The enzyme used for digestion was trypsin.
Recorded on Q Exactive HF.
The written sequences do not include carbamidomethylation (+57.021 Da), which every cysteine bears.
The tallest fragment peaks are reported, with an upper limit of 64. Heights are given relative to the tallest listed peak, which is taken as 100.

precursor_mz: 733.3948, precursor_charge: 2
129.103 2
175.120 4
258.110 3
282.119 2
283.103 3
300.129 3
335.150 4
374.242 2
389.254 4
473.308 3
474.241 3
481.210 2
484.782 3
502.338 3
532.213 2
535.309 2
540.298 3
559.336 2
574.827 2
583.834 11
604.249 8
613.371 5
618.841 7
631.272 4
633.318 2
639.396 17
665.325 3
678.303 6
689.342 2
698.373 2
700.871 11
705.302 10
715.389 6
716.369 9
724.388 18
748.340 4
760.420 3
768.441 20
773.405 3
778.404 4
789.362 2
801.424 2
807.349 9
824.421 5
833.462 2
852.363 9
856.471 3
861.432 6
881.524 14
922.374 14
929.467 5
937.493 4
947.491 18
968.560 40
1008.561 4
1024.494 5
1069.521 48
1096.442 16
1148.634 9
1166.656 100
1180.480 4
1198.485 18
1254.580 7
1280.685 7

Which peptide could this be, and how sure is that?
QGNPTSLEHLTIR
Certainty: 0.99
Alternatives: none

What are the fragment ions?
y1 = 175.120, b3-H2O = 282.119, b3-NH3 = 283.103, b3 = 300.129, y3 = 389.254, b5-NH3 = 481.210, y8^2 = 484.782, y4 = 502.338, y9^2 = 535.309, y10-H2O^2 = 574.827, y10^2 = 583.834, y5 = 639.396, internal PTSLEH = 665.325, precursor-H2O^2 = 724.388, y6 = 768.441, y7 = 881.524, y8 = 968.560, y10-H2O = 1148.634, y10 = 1166.656

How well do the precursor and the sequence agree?
The error is +4.5 ppm, given a calculated m/z of 733.3915.

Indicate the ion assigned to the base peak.
The ion observed at m/z 1166.656 is y10. It represents the last 10 residues (PTSLEHLTIR), charge 1+.

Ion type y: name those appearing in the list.
y1, y3, y4, y5, y6, y7, y8, y9 and y10.